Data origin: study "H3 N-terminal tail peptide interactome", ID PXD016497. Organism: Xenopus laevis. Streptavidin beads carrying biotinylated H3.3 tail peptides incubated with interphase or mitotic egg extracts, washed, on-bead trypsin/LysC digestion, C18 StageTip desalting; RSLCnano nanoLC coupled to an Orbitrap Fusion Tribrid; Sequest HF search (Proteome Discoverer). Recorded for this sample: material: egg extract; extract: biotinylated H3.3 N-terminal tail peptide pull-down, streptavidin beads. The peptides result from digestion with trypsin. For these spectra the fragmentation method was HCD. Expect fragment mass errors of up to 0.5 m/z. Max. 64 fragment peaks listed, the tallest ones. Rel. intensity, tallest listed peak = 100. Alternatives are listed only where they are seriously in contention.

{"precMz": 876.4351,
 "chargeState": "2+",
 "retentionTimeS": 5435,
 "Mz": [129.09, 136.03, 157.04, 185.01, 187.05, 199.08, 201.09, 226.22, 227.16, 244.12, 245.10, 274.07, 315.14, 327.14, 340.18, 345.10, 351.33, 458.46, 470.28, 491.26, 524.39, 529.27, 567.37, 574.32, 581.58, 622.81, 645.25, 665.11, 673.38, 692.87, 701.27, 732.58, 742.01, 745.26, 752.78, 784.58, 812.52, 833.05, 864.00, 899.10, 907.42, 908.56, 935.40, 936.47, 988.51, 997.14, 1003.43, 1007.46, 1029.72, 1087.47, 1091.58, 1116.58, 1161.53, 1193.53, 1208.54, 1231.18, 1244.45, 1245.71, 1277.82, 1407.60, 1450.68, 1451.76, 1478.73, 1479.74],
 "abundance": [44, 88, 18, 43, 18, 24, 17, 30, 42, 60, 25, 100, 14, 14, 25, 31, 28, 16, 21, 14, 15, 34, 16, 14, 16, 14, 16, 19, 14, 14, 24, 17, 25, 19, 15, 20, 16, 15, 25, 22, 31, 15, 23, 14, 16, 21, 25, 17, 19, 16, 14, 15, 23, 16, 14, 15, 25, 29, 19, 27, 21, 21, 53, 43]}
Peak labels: 274.07 y3, 136.03 Y immonium, 244.12 b2, 1478.73 b12, 1479.74 b12 isotope, 345.10 y4 or a3, 1407.60 b11, 1003.43 b8, 1244.45 b10, 1450.68 a12, 1116.58 b9, 327.14 y4-H2O, 622.81 b10++
Peptide matches: {"ENEFDRLVLQYAPSA": "90%"}
Modifications: none; Formula: C78H118N20O26; Monoisotopic mass: 1750.8526 Da; Matched intensity: 33%; Source protein: Coatomer subunit epsilon (cope.L, A0A1L8HXP4)